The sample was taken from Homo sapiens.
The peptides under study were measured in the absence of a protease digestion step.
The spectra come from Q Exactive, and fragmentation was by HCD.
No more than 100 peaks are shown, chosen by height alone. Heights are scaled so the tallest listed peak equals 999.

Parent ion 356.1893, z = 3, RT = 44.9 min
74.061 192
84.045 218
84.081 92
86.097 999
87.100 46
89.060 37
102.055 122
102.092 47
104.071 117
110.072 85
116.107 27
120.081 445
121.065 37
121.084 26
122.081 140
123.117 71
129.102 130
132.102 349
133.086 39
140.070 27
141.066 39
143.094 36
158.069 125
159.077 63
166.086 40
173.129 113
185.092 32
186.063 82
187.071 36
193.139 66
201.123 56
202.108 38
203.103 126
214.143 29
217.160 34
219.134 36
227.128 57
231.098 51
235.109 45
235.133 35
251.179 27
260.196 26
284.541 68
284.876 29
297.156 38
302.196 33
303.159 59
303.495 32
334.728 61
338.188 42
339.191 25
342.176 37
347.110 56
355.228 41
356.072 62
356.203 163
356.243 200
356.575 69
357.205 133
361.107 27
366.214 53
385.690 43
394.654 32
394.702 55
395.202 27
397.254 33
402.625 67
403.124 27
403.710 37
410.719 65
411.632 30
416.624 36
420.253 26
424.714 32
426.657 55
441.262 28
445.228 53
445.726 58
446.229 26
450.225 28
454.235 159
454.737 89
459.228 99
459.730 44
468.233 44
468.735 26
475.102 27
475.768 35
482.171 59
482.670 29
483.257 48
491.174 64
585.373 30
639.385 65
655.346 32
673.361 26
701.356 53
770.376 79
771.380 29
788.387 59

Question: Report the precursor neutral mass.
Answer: The neutral mass is 1065.546 Da, from (m/z − 1.00728) × 3.

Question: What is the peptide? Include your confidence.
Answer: TERAKDFSL
Confidence: 99%
Competing matches: none found

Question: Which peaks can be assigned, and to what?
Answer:
74.061	a1
84.045	imm E-H2O
84.081	imm K-NH3
86.097	imm L/I
87.100	imm L/I isotope
102.055	imm E
120.081	imm F
121.084	imm F isotope
132.102	y1
201.123	y2-H2O
203.103	a2
219.134	y2
231.098	b2
342.176	b6-H2O++
356.243	RAK internal
424.714	b7++
459.228	b8-H2O++
459.730	b8-H2O++ isotope
468.233	b8++
468.735	b8++ isotope
483.257	y8++
673.361	a6
701.356	b6

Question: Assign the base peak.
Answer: For m/z 86.097, the assignment is imm L/I: the immonium ion of leucine or isoleucine.